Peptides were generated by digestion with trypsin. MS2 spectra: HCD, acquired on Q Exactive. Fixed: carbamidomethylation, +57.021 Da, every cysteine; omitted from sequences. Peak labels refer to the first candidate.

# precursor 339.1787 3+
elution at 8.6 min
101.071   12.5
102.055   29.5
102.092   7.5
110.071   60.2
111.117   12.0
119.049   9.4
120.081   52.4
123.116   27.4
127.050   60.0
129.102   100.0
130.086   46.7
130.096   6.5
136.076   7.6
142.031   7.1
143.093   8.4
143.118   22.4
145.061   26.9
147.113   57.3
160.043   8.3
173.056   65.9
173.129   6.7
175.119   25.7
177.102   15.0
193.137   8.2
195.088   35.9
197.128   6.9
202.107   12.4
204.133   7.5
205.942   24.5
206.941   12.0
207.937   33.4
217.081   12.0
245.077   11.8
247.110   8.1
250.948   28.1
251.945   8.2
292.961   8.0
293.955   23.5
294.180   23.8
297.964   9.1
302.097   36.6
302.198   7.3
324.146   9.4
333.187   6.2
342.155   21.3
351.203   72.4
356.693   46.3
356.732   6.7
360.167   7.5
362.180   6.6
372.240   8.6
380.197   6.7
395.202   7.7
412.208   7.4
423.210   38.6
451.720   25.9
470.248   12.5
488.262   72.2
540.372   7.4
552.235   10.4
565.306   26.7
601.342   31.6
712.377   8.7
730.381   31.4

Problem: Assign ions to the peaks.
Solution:
mz,ion
102.055,immonium E
110.071,immonium H
120.081,immonium F
129.102,y1-H2O
130.086,y1-NH3
143.118,a2
145.061,internal GD-CO
147.113,y1
173.056,internal GD
195.088,internal HG
217.081,internal DE-CO
245.077,internal DE
294.180,y2
302.097,internal GDE
342.155,internal HGF
351.203,y3
356.693,y6-H2O 2+
423.210,y7 2+
451.720,y8 2+
470.248,y4-H2O
488.262,y4
601.342,y5
712.377,y6-H2O
730.381,y6

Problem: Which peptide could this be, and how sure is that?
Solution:
  IGDEIHGFK: firm, 99%

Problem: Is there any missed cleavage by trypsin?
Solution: There are none.

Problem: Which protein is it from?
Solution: Presequence protease, mitochondrial (pitrm1, Q8MP58, Dictyostelium discoideum), residues 94 to 102.

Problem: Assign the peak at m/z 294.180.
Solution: mz=294.180; ion=y2; description=the last 2 residues (FK), charge 1+

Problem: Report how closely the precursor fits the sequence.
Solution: The m/z should be 339.1784 in theory, so the error is +0.8 ppm.